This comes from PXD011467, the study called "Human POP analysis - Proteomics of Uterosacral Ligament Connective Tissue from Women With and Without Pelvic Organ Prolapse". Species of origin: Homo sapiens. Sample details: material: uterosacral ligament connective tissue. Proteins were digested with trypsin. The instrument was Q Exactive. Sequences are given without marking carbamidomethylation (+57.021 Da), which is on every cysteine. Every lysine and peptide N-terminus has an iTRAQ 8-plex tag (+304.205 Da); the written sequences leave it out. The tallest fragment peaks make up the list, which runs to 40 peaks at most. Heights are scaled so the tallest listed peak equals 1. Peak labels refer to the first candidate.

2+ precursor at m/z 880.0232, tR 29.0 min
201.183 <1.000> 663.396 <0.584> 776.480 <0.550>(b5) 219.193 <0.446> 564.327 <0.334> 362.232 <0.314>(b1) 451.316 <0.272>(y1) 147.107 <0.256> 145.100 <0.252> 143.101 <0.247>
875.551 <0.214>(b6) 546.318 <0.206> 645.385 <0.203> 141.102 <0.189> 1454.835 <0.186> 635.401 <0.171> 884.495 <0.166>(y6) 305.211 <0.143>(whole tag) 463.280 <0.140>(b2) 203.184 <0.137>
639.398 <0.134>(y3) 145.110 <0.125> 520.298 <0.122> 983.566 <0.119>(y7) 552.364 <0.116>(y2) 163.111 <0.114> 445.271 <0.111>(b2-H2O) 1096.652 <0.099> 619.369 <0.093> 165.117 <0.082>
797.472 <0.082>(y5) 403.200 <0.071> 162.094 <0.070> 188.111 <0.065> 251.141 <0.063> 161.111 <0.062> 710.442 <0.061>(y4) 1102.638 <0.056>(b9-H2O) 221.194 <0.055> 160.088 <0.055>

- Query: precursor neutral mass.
  1758.032 Da, calculated as (m/z − 1.00728) × 2.

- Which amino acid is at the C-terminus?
  Lysine (K)

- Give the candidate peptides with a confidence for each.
  GTLVTVSSASTK (0.99)

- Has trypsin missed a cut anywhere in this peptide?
  Count: 0.

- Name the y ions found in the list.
  y1, y2, y3, y4, y5, y6 and y7.

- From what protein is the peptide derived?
  Immunoglobulin gamma-1 heavy chain (P0DOX5), residues 112 to 123.